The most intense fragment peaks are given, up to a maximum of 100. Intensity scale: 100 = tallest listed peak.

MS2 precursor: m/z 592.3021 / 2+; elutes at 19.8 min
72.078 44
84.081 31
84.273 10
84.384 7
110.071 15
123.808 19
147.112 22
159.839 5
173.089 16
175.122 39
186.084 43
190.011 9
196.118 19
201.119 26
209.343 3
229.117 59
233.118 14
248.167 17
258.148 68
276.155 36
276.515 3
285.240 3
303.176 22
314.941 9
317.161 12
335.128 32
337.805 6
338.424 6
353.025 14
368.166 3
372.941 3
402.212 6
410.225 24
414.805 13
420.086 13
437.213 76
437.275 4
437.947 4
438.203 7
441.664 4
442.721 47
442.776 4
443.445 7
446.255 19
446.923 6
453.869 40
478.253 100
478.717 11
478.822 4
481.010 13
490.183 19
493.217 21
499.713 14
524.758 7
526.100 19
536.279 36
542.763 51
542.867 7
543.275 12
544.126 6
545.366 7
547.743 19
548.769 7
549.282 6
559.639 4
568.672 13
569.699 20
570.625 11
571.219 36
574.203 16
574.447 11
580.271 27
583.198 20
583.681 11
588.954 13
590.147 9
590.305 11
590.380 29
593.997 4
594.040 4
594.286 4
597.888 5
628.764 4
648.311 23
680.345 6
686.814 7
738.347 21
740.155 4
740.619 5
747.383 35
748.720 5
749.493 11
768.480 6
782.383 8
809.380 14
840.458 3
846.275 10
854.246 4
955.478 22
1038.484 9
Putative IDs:
#1 VEAHVSDAVEK | 99%
Modifications: none
Elemental formula: C50H82N14O19
Calculated mass: 1182.5881 Da
Share of listed intensity explained: 45%
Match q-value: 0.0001
Source protein: Aldehyde dehydrogenase (gabD2, I3R7V3)
Position in protein: 342-352
Taxon: Haloferax mediterranei
Order taken from the database: S6-D7
Annotated peaks: 478.253 y9++ | 437.213 b4 | 258.148 y2-H2O | 229.117 b2 | 542.763 y10++ | 442.721 y8++ | 72.078 immonium V | 276.155 y2 | 536.279 b5 | 747.383 y7 | 84.081 immonium K-NH3 | 201.119 a2 | 648.311 y6 | 147.112 y1 | 955.478 y9 | 738.347 b7 | 446.255 y4 | 110.071 immonium H | 809.380 b8 | 543.275 y5-H2O

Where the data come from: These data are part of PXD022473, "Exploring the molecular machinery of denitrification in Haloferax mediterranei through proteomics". Organism: Haloferax mediterranei ATCC 33500. Conditions of this sample: strain: R-4 (ATCC 33500); material: membrane fraction (detergent micelles); genotype: wild type; treatment: anaerobic with 50 mM nitrate (denitrifying); time: 6 days anaerobic incubation; medium: 20% salt water with 0.5% yeast extract; extract: Triton X-100 solubilised membrane proteins; method: reversed-phase peptide LC, positive ESI QTOF, Auto MS/MS. Cleaved with trypsin. Fragmented by CID.